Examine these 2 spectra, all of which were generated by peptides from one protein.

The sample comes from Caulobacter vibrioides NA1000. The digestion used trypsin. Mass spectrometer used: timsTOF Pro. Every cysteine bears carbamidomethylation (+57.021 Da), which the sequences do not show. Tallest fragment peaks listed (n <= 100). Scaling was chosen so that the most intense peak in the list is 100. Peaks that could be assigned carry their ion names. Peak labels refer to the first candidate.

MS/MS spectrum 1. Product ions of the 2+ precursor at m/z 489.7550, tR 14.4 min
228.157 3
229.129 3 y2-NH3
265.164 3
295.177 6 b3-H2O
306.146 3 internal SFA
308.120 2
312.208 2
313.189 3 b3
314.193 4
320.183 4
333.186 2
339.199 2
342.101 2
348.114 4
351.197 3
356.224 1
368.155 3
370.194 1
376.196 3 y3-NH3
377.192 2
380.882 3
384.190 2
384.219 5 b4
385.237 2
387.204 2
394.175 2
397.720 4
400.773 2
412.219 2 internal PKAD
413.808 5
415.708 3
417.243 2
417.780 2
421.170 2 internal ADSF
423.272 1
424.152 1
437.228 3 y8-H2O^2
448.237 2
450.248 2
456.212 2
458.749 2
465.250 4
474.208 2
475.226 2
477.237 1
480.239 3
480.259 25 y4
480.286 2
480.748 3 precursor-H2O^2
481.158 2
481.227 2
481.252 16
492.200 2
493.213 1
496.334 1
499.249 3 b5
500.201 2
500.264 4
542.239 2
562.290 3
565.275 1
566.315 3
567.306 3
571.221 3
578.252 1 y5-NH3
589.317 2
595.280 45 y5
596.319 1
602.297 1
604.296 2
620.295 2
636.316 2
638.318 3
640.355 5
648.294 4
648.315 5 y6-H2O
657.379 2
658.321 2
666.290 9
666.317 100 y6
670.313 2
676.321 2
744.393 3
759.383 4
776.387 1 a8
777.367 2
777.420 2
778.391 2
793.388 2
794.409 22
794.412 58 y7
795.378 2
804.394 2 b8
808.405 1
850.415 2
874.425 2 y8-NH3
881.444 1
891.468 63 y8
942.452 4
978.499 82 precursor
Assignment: SPKADSFAR
ID confidence: 99%

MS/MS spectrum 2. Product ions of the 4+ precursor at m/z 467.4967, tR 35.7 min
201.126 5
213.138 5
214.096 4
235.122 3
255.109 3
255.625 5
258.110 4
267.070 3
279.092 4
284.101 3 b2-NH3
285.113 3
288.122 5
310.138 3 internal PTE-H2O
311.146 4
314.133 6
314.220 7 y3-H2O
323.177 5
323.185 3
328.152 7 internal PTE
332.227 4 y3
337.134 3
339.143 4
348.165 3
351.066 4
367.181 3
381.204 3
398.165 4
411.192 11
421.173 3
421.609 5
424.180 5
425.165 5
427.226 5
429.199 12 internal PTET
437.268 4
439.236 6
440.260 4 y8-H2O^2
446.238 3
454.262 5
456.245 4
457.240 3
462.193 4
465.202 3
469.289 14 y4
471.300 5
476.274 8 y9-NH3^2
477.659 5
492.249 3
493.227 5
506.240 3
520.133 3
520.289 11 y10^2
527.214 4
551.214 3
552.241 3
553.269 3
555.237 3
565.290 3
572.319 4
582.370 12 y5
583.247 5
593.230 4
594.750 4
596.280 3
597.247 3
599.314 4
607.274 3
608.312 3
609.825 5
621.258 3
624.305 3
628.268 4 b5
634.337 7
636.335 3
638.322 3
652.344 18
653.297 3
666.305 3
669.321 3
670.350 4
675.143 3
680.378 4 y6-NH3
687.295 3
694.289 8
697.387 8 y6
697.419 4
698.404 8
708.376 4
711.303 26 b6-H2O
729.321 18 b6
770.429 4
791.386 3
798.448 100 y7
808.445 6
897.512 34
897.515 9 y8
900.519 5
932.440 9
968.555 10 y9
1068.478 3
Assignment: WNPTETVAAVTDLHGKK
ID confidence: 99%

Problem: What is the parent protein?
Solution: TonB-dependent receptor (CCNA_00028, A0A0H3C5S7).

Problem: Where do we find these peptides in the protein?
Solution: SPKADSFAR (183-191), WNPTETVAAVTDLHGKK (367-383).

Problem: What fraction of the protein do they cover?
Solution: 26 out of 773 residues (3%).